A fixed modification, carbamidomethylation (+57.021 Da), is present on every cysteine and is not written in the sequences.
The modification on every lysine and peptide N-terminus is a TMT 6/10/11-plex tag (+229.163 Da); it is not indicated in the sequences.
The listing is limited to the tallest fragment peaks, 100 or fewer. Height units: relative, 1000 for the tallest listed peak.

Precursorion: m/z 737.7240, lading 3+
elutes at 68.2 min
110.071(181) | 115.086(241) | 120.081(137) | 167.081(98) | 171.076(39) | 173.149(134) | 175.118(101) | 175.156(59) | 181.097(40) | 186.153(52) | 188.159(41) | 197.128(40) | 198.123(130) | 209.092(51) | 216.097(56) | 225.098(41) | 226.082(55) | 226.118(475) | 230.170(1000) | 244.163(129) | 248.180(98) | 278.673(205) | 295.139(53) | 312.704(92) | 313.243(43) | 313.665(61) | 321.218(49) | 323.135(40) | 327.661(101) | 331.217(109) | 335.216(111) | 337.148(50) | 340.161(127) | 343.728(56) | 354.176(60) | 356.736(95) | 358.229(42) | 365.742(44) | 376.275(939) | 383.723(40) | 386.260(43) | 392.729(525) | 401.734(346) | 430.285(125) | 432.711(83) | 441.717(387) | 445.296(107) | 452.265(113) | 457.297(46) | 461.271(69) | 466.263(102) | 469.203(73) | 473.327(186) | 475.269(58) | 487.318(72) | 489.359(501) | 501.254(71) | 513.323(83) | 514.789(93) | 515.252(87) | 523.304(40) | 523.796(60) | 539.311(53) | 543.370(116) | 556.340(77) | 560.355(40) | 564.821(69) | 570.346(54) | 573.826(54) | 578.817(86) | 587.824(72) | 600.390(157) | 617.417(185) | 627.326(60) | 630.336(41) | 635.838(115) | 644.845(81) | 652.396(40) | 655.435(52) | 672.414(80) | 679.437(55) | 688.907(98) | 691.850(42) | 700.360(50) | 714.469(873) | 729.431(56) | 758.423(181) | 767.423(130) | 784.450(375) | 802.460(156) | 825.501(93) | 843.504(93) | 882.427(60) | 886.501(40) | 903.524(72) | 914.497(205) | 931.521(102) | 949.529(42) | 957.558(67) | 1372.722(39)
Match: TRS(ph)LDFPQNEPQIK [0.99]
Calculated mass: 2210.1502 Da
Error: -0.0 ppm
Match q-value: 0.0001
Species: Homo sapiens
Observed mass: 2210.150 Da
Annotated peaks:
imm F: 120.08
internal PQ-CO: 198.12
internal PQ: 226.12
intact tag: 230.17
b2 2+: 244.16
b3-H3PO4 2+: 278.67
b3 2+: 327.66
b1: 331.22
b4-H3PO4 2+: 335.22
internal PQN: 340.16
y1: 376.28
b5-H3PO4 2+: 392.73
b5-H2O 2+: 432.71
b5 2+: 441.72
b6-H3PO4 2+: 466.26
internal PQNE: 469.20
b2: 487.32
y2: 489.36
b7-H3PO4 2+: 514.79
b6 2+: 515.25
b3-H3PO4: 556.34
b8-H3PO4 2+: 578.82
y3-NH3: 600.39
y3: 617.42
b9-H3PO4 2+: 635.84
b10-H3PO4 2+: 700.36
y4: 714.47
b5-H3PO4: 784.45
y5-H2O: 825.50
b5: 882.43
b6-H3PO4: 931.52
y6: 957.56

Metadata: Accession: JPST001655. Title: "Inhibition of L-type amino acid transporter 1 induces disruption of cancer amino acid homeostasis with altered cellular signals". The sample is from Homo sapiens. Phosphoproteomics of three human biliary tract cancer cell lines treated briefly with the LAT1 inhibitor JPH203 versus untreated controls. Cells were treated for 15 or 30 minutes to find immediate phosphorylation signaling changes. The sample: material: biliary tract cancer cells; strain: KKU-100; time: 15 min; extract: Fe(III)-IMAC phosphopeptide enrichment. The enzyme used for digestion was trypsin. Note that the instrument was Q Exactive.